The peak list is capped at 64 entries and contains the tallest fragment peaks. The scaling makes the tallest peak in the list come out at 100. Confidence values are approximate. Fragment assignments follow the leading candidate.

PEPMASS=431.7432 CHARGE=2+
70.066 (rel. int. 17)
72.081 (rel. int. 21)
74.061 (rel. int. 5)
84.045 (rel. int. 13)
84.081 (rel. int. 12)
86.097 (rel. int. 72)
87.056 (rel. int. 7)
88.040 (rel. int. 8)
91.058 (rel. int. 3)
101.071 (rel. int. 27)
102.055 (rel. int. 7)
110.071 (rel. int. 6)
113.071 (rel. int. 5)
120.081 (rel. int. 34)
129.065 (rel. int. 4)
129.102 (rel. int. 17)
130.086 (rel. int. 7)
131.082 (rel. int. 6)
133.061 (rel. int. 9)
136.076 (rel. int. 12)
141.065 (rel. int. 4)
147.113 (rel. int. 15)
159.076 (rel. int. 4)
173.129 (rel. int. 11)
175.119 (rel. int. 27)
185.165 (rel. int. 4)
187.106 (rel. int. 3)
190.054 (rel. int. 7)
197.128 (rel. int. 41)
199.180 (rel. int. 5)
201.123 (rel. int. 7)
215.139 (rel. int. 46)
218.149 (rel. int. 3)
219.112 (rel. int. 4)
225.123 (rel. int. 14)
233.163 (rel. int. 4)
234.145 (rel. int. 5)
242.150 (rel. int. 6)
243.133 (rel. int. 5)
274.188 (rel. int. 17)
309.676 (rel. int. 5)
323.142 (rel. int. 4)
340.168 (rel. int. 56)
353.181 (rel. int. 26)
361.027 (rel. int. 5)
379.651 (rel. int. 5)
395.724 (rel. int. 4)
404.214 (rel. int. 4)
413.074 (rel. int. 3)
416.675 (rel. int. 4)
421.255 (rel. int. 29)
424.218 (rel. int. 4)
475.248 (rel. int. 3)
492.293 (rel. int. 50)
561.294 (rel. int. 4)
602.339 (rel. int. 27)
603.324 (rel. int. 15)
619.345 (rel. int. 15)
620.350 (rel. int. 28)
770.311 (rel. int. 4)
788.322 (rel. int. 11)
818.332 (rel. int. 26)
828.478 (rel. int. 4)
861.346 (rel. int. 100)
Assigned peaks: y1 (175.119), y2 (274.188), y3 (421.255), y4 (492.293), y5 (620.350), b2 (243.133), y5-NH3 (603.324), b2-H2O (225.123), b3-H2O (353.181), b4-H2O (424.218), a1 (102.055), a2 (215.139), int AF (219.112), int LQ (242.150), V immonium (72.081), E-H2O immonium (84.045), L/I immonium (86.097), Q immonium (101.071), F immonium (120.081)
Sequence: ELQAFVR (0.98)
Modifications: none | Monoisotopic mass: 861.4709 Da | Matched intensity: 46% | Cleavages seen: 5 of 6 | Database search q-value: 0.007 | Stretches of unproven order: E1-L2

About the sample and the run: Species sampled: Arabidopsis thaliana. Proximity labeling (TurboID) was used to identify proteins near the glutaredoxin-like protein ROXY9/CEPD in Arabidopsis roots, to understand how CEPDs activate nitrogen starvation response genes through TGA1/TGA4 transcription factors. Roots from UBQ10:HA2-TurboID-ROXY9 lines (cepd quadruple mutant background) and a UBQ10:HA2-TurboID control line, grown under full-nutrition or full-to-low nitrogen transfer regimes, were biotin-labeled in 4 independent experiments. The sample: strain: Col-0; material: root; treatment: biotin 150 µM, 1 h; extract: streptavidin pull-down of biotinylated proteins. The digest was prepared with trypsin. The instrument was Q Exactive HF. Where isotope peaks gave a fragment's charge, it was converted to its singly charged m/z.